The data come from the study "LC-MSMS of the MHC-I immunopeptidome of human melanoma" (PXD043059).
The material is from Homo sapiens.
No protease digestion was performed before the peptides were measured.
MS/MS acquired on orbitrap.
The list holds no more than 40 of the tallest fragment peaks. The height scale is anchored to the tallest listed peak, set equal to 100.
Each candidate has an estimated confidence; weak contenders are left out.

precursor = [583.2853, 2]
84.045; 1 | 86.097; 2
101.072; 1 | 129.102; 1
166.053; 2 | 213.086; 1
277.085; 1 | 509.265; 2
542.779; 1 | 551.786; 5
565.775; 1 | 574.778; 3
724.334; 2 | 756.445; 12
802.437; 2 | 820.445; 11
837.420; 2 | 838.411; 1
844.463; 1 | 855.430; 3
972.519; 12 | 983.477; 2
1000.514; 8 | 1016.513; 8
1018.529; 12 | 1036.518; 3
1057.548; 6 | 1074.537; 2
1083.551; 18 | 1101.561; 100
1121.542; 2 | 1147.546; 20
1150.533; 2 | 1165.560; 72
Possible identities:
1. ETDRRTLQM(+15.99) (prob. 90%)
Modifications: oxidation on M9; Formula: C45H80N16O18S; Backbone bonds with an ion: 3 of 8; From protein: NADH dehydrogenase [ubiquinone] 1 alpha subcomplex subunit 13 (NDUFA13, Q9P0J0); Location: 78-86; Precursor neutral mass: 1164.556 Da
Matched peaks:
84.045,immonium E-18
86.097,immonium L/I
101.072,immonium Q
166.053,y1
213.086,b2-18
277.085,y2-17
574.778,precursor-17^2+
756.445,y6-64
802.437,y6-18
820.445,y6
855.430,b7-17
972.519,a8
983.477,b8-17
1000.514,b8
1018.529,y8-18
1036.518,y8
1165.560,precursor